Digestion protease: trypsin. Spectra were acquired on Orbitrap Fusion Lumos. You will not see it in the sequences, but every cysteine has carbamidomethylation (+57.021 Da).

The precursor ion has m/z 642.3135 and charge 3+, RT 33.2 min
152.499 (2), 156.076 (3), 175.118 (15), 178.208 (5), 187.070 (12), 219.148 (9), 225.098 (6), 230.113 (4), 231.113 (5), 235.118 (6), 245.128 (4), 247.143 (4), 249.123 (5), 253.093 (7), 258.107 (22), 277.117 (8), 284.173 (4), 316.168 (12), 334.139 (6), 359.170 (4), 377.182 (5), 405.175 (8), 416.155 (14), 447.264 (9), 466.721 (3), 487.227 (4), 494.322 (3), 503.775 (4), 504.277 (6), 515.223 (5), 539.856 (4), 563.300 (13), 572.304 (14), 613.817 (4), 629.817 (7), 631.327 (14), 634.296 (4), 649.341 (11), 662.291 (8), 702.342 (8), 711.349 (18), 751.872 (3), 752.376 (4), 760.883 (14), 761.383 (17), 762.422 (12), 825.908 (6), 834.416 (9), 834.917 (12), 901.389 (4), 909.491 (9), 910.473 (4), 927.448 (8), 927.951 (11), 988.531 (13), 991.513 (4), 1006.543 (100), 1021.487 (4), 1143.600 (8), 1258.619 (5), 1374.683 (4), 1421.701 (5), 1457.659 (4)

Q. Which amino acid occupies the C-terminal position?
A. Arginine, R.

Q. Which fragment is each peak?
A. 175.118 y1, 447.264 y4, 649.341 y5, 762.422 y6, 909.491 y7, 1006.543 y8, 503.775 y8²⁺, 1143.600 y9, 572.304 y9²⁺, 1258.619 y10, 629.817 y10²⁺, 1421.701 y11, 711.349 y11²⁺, 760.883 y12²⁺, 834.416 y13²⁺, 927.448 y15²⁺, 258.107 b3, 405.175 b4, 631.327 y5-H2O, 316.168 y5-H2O²⁺, 988.531 y8-H2O, 563.300 y9-H2O²⁺, 702.342 y11-H2O²⁺, 751.872 y12-H2O²⁺, 752.376 y12-NH3²⁺, 825.908 y13-NH3²⁺, 230.113 a3, 377.182 a4, 187.070 GE internal, 219.148 FV-CO internal, 225.098 DH-CO internal, 235.118 HP internal, 245.128 PF internal, 247.143 FV internal, 249.123 EF-CO internal, 253.093 DH internal, 277.117 EF internal, 334.139 GEF internal, 416.155 YDH internal, 515.223 VYDH internal, 761.383 y12²⁺+i, 834.917 y13²⁺+i, 927.951 y15²⁺+i

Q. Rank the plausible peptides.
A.
* AGEFVYDHPFLW(+15.99)GSKR, 90%

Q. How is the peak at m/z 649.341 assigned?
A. The signal at m/z 649.341 is annotated y5: the last 5 residues (WGSKR), charge 1+.

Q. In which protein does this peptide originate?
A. cytochrome-c oxidase (Fjoh_2537, A5FGW0), residues 573 to 588.

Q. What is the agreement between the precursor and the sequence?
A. The calculated m/z is 642.3162, so the error is -4.2 ppm.

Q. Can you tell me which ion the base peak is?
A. The ion y8 gives the peak at m/z 1006.543; it corresponds to the last 8 residues (PFLWGSKR), charge 1+.